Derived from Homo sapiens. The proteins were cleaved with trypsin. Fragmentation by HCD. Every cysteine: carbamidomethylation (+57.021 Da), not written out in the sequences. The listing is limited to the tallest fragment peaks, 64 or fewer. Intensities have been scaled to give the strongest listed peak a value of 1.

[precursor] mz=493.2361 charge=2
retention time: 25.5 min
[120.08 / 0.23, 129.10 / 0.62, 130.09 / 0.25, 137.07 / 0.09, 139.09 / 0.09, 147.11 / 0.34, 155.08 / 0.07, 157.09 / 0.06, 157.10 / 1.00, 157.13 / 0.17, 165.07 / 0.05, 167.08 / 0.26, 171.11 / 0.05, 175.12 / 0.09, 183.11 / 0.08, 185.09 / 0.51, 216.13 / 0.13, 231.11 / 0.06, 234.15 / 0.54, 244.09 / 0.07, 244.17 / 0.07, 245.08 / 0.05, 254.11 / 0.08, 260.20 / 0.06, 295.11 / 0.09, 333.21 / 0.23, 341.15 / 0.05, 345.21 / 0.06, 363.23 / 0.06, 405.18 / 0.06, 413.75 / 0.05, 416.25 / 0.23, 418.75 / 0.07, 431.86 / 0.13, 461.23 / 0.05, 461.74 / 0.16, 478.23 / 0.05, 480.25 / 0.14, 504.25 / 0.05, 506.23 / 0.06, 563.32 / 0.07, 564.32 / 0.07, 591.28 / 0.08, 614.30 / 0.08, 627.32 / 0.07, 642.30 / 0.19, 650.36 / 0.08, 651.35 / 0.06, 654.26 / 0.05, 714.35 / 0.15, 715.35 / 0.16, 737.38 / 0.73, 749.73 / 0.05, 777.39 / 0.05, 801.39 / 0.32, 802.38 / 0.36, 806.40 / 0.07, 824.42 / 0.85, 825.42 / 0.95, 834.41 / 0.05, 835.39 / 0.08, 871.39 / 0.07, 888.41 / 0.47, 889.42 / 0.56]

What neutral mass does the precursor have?
984.458 Da, the result of (m/z minus 1.00728) times 2.

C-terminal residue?
Residue: lysine (K).

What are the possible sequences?
  PSSSFM(+15.99)VSK - very strong

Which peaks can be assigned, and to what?
120.08 imm. F, 129.10 y(1)-H2O, 130.09 y(1)-NH3, 147.11 y(1), 157.10 a(2), 167.08 b(2)-H2O, 185.09 b(2), 216.13 y(2)-H2O, 234.15 y(2), 254.11 b(3)-H2O, 295.11 internal FM(+15.99), 333.21 y(3), 341.15 b(4)-H2O, 416.25 y(4)-CH4SO, 461.23 parent-CH4SO++, 480.25 y(4), 627.32 y(5), 714.35 y(6), 737.38 y(7)-CH4SO, 801.39 y(7), 824.42 y(8)-CH4SO, 871.39 y(8)-NH3, 888.41 y(8)